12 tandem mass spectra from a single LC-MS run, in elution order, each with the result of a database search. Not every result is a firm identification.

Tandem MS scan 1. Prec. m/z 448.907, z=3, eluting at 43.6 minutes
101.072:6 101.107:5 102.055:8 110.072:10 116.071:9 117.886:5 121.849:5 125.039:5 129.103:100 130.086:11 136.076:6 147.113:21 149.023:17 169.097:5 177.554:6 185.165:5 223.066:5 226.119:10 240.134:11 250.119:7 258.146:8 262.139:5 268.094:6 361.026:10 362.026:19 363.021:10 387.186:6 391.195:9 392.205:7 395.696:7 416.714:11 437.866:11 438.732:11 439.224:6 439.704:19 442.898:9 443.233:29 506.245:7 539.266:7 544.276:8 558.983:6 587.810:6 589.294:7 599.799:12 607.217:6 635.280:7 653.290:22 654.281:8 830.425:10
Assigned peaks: {"y_1": 147.113, "y_4": 506.245, "y_7": 830.425, "b_2": 258.146, "b_3": 387.186, "b_10^2": 599.799, "y_1-H2O": 129.103, "y_1-NH3": 130.086, "b_2-H2O": 240.134, "a_1": 101.107, "p-H2O^3": 442.898, "p-NH3^3": 443.233, "Imm-Q": 101.072, "Imm-E": 102.055}
Top candidate: KEEKPVQTEEK
Assignment confidence: 0.98
Protein's organism: Saccharomyces cerevisiae

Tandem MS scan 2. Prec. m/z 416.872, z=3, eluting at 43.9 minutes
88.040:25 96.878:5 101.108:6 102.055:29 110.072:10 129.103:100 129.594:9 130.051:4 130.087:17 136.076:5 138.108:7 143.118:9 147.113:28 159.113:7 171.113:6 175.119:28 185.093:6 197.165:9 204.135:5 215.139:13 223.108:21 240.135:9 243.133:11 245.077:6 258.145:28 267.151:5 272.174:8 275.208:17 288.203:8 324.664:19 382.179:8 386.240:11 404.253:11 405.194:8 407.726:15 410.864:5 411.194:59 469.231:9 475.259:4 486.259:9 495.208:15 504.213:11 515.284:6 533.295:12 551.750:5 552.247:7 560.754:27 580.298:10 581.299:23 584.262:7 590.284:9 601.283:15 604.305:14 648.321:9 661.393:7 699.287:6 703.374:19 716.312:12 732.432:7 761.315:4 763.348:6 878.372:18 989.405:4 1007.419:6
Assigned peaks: {"y_1": 147.113, "y_2": 275.208, "y_2^2": 138.108, "y_3": 404.253, "y_4": 533.295, "y_4^2": 267.151, "y_5": 648.321, "y_5^2": 324.664, "y_6": 763.348, "y_6^2": 382.179, "y_7": 878.372, "y_8": 1007.419, "y_8^2": 504.213, "y_9^2": 560.754, "b_4": 486.259, "b_5": 601.283, "b_6": 716.312, "b_9^2": 551.750, "y_1-H2O": 129.103, "y_1-NH3": 130.087, "y_2-NH3^2": 129.594, "y_3-H2O": 386.240, "y_4-H2O": 515.284, "y_4-H2O^2": 258.145, "y_8-H2O": 989.405, "y_8-H2O^2": 495.208, "y_9-NH3^2": 552.247, "b_4-NH3": 469.231, "b_5-NH3": 584.262, "b_6-NH3": 699.287, "a_1": 101.108, "p-H2O^3": 410.864, "p-NH3^3": 411.194, "int(LE-CO)": 215.139, "int(LE)": 243.133, "int(ED)": 245.077, "Imm-D": 88.040, "Imm-E": 102.055}
Top candidate: KLEDDDEEKK
Assignment confidence: 0.99
Protein's organism: Saccharomyces cerevisiae

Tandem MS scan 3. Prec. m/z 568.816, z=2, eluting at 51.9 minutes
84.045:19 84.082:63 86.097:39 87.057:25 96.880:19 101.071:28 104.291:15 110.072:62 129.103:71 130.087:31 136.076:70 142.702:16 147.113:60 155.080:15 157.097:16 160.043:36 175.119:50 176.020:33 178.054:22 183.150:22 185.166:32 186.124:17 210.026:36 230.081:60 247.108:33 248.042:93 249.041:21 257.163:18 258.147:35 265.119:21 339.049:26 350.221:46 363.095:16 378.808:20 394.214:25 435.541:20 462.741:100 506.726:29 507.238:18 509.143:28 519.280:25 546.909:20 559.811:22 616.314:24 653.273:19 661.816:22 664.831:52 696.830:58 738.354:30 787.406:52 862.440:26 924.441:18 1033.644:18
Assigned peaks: {"y_1": 147.113, "y_6": 787.406, "y_6^2": 394.214, "y_7^2": 462.741, "y_8^2": 519.280, "b_3": 350.221, "b_5": 616.314, "b_7": 862.440, "y_1-H2O": 129.103, "y_1-NH3": 130.087, "y_2-H2O": 257.163, "y_2-NH3": 258.147, "a_2": 185.166, "p-H2O^2": 559.811, "Imm-E-H2O": 84.045, "Imm-K-NH3": 84.082, "Imm-L/I": 86.097, "Imm-Q": 101.071, "Imm-H": 110.072}
Top candidate: VLHHEFVQK
Assignment confidence: 0.98

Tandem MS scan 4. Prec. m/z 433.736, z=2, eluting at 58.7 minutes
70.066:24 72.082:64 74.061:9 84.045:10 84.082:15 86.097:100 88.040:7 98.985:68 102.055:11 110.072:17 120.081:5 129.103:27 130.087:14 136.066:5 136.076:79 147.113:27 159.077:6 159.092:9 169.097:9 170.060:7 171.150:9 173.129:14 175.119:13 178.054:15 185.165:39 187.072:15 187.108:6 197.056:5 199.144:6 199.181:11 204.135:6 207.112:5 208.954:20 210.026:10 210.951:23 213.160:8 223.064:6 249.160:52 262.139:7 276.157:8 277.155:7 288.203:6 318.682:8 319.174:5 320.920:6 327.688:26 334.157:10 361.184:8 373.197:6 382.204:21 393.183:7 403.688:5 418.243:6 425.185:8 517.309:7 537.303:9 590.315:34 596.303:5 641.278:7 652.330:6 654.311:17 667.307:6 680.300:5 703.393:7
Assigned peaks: {"y_1": 147.113, "y_2": 276.157, "y_5": 590.315, "y_6": 703.393, "b_2": 277.155, "y_1-H2O": 129.103, "y_1-NH3": 130.087, "a_2": 249.160, "Imm-E-H2O": 84.045, "Imm-K-NH3": 84.082, "Imm-L/I": 86.097, "Imm-E": 102.055, "Imm-Y": 136.076}
Top candidate: YINSIEK
Assignment confidence: 0.85
Protein's organism: Saccharomyces cerevisiae

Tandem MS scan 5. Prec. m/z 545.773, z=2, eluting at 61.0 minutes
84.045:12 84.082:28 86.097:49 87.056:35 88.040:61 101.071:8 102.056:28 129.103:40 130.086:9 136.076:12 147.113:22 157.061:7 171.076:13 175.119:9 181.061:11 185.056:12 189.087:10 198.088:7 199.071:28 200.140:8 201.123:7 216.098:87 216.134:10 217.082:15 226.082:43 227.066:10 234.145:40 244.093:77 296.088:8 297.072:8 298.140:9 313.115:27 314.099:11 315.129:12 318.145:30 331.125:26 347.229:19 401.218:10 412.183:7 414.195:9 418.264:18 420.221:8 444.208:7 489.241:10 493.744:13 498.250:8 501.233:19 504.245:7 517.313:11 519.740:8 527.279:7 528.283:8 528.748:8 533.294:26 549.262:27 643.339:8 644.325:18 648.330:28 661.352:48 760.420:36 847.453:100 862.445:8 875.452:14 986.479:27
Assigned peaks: {"y_1": 147.113, "y_2": 234.145, "y_3": 347.229, "y_4": 418.264, "y_5": 533.294, "y_6": 661.352, "y_7": 760.420, "y_8": 847.453, "b_2": 244.093, "b_3": 331.125, "y_1-H2O": 129.103, "y_1-NH3": 130.086, "y_2-H2O": 216.134, "y_6-H2O": 643.339, "y_6-NH3": 644.325, "b_2-H2O": 226.082, "b_2-NH3": 227.066, "b_3-H2O": 313.115, "b_3-NH3": 314.099, "b_4-H2O": 412.183, "a_1": 87.056, "a_2": 216.098, "int(ES-CO)": 189.087, "int(ES-H2O)": 199.071, "int(IS)": 201.123, "int(ES)": 217.082, "int(QDA)": 315.129, "int(VQDA)": 414.195, "int(ESVQ)": 444.208, "Imm-E-H2O": 84.045, "Imm-K-NH3": 84.082, "Imm-L/I": 86.097, "Imm-D": 88.040, "Imm-Q": 101.071, "Imm-E": 102.056}
Top candidate: NESVQDAISK
Assignment confidence: 0.99
Protein's organism: Saccharomyces cerevisiae

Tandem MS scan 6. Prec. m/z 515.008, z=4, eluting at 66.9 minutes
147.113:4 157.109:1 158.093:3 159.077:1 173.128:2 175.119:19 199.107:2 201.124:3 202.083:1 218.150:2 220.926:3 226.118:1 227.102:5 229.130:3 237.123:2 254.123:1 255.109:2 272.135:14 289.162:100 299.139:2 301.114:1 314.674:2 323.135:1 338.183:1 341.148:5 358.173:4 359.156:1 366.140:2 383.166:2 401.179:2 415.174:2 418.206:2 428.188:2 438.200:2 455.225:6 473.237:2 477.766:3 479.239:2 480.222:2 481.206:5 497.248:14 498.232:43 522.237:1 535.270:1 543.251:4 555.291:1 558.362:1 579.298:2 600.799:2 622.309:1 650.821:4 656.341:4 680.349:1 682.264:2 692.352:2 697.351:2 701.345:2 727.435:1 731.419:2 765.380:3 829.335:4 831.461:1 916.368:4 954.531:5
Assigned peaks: {"y_1": 147.113, "y_5": 555.291, "y_6": 692.352, "y_9^2": 535.270, "y_11^2": 622.309, "y_12^2": 650.821, "y_13^2": 701.345, "b_5": 543.251, "b_6": 656.341}
Top candidate: VGRDDITGSSTYIHVHDGK
Assignment confidence: 0.90
Protein's organism: Saccharomyces cerevisiae

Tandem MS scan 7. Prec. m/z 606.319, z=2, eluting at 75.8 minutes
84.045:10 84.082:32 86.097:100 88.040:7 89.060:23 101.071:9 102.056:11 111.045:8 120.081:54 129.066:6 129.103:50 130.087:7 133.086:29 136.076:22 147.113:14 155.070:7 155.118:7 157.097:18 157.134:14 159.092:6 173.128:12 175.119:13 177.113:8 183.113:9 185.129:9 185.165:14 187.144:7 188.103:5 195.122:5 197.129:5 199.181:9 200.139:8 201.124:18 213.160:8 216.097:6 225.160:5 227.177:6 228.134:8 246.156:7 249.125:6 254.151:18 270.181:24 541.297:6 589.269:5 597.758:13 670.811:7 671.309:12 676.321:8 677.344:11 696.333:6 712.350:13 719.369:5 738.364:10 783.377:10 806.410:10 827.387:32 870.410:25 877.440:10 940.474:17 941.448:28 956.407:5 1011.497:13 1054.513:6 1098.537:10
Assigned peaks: {"y_1": 175.119, "y_6": 827.387, "y_7": 940.474, "y_8": 1011.497, "b_2": 201.124, "b_2-H2O": 183.113, "b_3-H2O": 254.151, "a_2": 173.128, "Imm-Q-NH3": 84.045, "Imm-L/I": 86.097, "Imm-Q": 101.071}
Top candidate: TVAILC[Carbamidomethyl]NHQR
Assignment confidence: 0.80

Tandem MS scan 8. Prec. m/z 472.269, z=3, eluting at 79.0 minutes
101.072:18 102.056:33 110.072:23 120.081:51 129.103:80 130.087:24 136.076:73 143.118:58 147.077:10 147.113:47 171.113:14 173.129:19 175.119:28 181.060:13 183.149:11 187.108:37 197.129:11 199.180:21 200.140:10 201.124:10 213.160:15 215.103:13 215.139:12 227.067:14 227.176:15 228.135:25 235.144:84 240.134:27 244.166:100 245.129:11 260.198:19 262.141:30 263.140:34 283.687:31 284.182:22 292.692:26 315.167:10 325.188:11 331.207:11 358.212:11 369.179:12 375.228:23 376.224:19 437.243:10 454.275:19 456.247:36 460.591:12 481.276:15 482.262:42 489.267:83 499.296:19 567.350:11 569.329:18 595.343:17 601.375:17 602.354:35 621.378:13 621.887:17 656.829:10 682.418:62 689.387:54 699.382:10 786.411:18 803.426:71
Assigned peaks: {"y_1": 147.113, "y_2": 262.141, "y_3": 375.228, "y_4": 489.267, "y_5": 602.354, "y_6": 689.387, "y_7": 803.426, "b_4": 499.296, "y_1-H2O": 129.103, "y_1-NH3": 130.087, "y_7-NH3": 786.411, "b_2-NH3": 240.134, "b_3-NH3": 369.179, "b_4-H2O": 481.276, "b_4-NH3": 482.262, "b_5-NH3": 595.343, "a_1": 101.072, "a_3": 358.212, "int(INS)": 315.167, "int(LNLD)": 456.247, "Imm-E": 102.056}
Top candidate: QKELINSLNLDK
Assignment confidence: 0.99
Protein's organism: Saccharomyces cerevisiae

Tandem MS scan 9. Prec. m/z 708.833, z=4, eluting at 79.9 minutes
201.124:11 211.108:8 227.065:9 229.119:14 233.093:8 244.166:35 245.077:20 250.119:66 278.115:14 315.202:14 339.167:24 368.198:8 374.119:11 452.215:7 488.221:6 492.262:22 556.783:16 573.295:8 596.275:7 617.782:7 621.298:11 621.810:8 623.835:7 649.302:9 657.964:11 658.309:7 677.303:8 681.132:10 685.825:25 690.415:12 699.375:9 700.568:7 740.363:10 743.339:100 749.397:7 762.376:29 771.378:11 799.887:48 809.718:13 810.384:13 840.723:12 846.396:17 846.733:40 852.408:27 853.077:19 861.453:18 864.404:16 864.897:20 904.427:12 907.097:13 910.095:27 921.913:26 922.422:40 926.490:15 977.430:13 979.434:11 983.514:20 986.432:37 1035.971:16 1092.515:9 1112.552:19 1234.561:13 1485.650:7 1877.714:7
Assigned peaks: {"y_2": 244.166, "y_3": 315.202, "y_5": 573.295, "y_8": 926.490, "y_9": 983.514, "y_9^2": 492.262, "y_10": 1112.552, "y_10^2": 556.783, "y_11^2": 621.298, "y_12^2": 685.825, "y_13": 1485.650, "y_13^2": 743.339, "y_14^2": 799.887, "y_15^2": 864.404, "y_16^2": 921.913, "y_17^2": 986.432, "y_17^3": 657.964, "y_18^2": 1035.971, "y_19^2": 1092.515, "y_20^3": 771.378, "y_21^3": 809.718, "y_22^3": 852.408, "b_2": 278.115, "b_5": 649.302, "b_6": 762.376, "b_7": 861.453, "b_10": 1234.561, "b_10^2": 617.782, "y_12-NH3^2": 677.303, "y_17-H2O^2": 977.430, "a_2": 250.119, "int(VE-CO)": 201.124, "int(VE-H2O)": 211.108, "int(ED-H2O)": 227.065, "int(VE)": 229.119, "int(ED)": 245.077, "int(EDE)": 374.119, "y_16^2+i": 922.422}
Top candidate: NYQDKLVEDEIDEEEGPQKEEAPK
Assignment confidence: 0.99
Protein's organism: Saccharomyces cerevisiae

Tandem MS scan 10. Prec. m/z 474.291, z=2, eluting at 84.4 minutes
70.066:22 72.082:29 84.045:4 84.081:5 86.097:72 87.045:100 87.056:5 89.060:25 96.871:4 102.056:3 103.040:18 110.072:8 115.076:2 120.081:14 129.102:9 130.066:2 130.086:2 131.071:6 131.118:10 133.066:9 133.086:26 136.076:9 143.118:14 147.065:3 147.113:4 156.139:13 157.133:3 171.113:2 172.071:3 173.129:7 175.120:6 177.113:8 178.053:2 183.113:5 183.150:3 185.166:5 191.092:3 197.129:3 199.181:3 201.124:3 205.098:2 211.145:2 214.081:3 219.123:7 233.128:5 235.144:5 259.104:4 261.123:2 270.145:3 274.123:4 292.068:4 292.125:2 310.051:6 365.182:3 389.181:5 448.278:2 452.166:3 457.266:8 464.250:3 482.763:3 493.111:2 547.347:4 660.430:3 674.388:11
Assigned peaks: {"y_1": 147.113, "y_4": 448.278, "y_5": 547.347, "y_6": 660.430, "y_1-H2O": 129.102, "y_1-NH3": 130.086, "b_3-H2O": 270.145, "Imm-V": 72.082, "Imm-K-NH3": 84.081, "Imm-L/I": 86.097}
Top candidate: SSLIVSLTK
Assignment confidence: 0.98
Protein's organism: Saccharomyces cerevisiae

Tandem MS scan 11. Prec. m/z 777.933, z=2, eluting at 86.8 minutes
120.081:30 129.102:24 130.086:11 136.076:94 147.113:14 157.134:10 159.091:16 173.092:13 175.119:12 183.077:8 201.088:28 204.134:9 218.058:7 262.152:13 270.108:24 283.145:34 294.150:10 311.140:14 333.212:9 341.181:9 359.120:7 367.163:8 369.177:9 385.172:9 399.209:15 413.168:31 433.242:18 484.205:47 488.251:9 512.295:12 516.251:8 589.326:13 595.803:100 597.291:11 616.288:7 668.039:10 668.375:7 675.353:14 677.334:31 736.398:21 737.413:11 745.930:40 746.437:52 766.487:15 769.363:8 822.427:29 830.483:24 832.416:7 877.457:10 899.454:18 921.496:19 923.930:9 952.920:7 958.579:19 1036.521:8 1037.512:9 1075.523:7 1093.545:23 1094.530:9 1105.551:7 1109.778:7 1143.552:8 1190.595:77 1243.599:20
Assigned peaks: {"y_1": 147.113, "y_2": 294.150, "y_7": 830.483, "y_8": 958.579, "b_4": 413.168, "b_5": 484.205, "b_6": 597.291, "y_1-H2O": 129.102, "y_1-NH3": 130.086, "y_7-CH4SO": 766.487, "a_4": 385.172, "p-CH4SO^2": 745.930, "p-CH4SO^2+i": 746.437}
Top candidate: [Gln->pyro-Glu]-QDSVAIKPIINVM[Oxidation]K
Assignment confidence: 0.99
Protein's organism: Saccharomyces cerevisiae

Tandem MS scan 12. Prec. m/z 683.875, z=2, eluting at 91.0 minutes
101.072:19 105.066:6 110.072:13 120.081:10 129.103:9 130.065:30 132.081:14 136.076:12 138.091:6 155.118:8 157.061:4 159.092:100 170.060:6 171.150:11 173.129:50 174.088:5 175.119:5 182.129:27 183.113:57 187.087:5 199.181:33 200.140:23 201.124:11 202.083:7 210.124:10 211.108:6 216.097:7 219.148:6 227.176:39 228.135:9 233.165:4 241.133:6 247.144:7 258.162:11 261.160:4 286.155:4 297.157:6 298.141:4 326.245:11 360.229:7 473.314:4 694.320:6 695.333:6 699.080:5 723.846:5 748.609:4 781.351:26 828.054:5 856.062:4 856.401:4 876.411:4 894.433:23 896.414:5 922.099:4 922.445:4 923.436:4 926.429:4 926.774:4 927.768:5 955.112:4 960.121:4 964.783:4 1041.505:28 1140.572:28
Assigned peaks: {"y_6": 694.320, "y_7": 781.351, "y_8": 894.433, "y_9": 1041.505, "y_10": 1140.572, "b_2": 227.176, "b_3": 326.245, "b_4": 473.314, "y_1-H2O": 129.103, "a_2": 199.181, "int(IVF)": 360.229, "Imm-F": 120.081}
Top candidate: IIVFLSSC[Carbamidomethyl]NSVK
Assignment confidence: 0.90
Protein's organism: Saccharomyces cerevisiae

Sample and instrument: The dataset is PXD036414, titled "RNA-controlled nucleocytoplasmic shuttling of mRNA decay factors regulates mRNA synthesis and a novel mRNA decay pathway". Species of origin: Saccharomyces cerevisiae. The study asks how nucleocytoplasmic shuttling of the yeast mRNA decay factor Xrn1, imported by the karyopherin Kap120 through two nuclear localization sequences, controls mRNA synthesis and decay. Proteomics runs profile the interactome of FLAG-tagged Xrn1 purified from yeast. Sample conditions: treatment: anti-FLAG pull-down (bait Xrn1-FLAG); extract: SDS-PAGE in-gel tryptic digest. The peptides come from proteins digested with trypsin. The instrument was Q Exactive, and the fragmentation method was HCD.